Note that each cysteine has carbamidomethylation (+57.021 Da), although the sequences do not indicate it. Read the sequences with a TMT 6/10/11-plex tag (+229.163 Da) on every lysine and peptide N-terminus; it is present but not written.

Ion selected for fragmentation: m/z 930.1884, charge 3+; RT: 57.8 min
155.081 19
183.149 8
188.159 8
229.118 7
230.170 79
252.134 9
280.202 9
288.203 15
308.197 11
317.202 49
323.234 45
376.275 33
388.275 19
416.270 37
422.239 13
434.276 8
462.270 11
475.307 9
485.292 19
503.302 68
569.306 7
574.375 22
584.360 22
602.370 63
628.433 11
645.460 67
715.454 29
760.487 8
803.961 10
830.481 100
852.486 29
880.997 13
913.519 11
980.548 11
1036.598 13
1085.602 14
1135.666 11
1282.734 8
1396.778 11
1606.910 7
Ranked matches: {"SVSVLDTPGPPINFVFEDIRK": "high"}
Modifications: only the fixed ones
Molecular formula: C123[13C]8H208N28[15N]2O36
Precursor error: -5.1 ppm
Backbone bonds with an ion: 16 of 20
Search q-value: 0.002
Protein's organism: Mus musculus
Observed mass: 2787.543 Da
Specificity: one end was not made by the enzyme
Peak labels:
- 376.28: y1 +K
- 645.46: y3 +IR
- 323.23: y3^2
- 760.49: y4 +D
- 1036.60: y6 +FE
- 1135.67: y7 +V
- 1282.73: y8 +F
- 1396.78: y9 +N
- 1606.91: y11 +PI
- 803.96: y11^2
- 852.49: y12^2 +P
- 881.00: y13^2 +G
- 317.20: b1 +S
- 416.27: b2 +V
- 503.30: b3 +S
- 602.37: b4 +V
- 715.45: b5 +L
- 830.48: b6 +D
- 1085.60: b9 +TPG
- 628.43: y3-NH3
- 485.29: b3-H2O
- 584.36: b4-H2O
- 913.52: b7-H2O
- 388.28: a2
- 475.31: a3
- 574.38: a4
- 155.08: internal PG
- 229.12: internal LD
- 252.13: internal PGP
- 308.20: internal PPI
- 422.24: internal PPIN
- 462.27: internal PGPPI
- 569.31: internal PPINF
- 230.17: intact tag

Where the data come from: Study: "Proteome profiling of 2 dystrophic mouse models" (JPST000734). This one is from Mus musculus. Protein digestion was performed with trypsin. Tandem mass spectra were obtained on Q Exactive by means of HCD fragmentation.